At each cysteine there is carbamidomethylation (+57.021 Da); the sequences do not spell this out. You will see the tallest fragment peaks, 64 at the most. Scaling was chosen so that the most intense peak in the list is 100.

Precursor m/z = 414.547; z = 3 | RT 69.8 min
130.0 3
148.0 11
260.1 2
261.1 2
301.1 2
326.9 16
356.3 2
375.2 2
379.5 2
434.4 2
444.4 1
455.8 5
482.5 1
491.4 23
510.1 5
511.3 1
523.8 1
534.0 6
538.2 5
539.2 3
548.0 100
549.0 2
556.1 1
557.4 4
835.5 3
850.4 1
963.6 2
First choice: MKDYKLMALE
Match probability: 99%
Modifications: none; Chemical formula: C55H92N12O16S2; Monoisotopic mass: 1240.6196 Da; Source protein: Multifunctional protein ura1 (ura1, Q09794); Organism: Schizosaccharomyces pombe; Precursor neutral mass: 1240.619 Da
Peak identities: 130.0 (y1-18), 148.0 (y1), 260.1 (b2), 375.2 (b3), 434.4 (y7^2+), 455.8 (b7^2+), 491.4 (b8^2+), 538.2 (b4), 548.0 (b9^2+)

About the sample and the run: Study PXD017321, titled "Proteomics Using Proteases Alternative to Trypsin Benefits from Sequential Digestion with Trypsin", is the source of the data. Sample origin: Schizosaccharomyces pombe OY26. The sample: strain: oy26; material: whole cell lysate; extract: in-gel digest with GluC. Peptides were produced with Glu-C as the protease. The spectra come from LTQ Orbitrap Elite, and fragmentation was by CID. Fragments were measured at unit resolution, so match them within 0.5 m/z.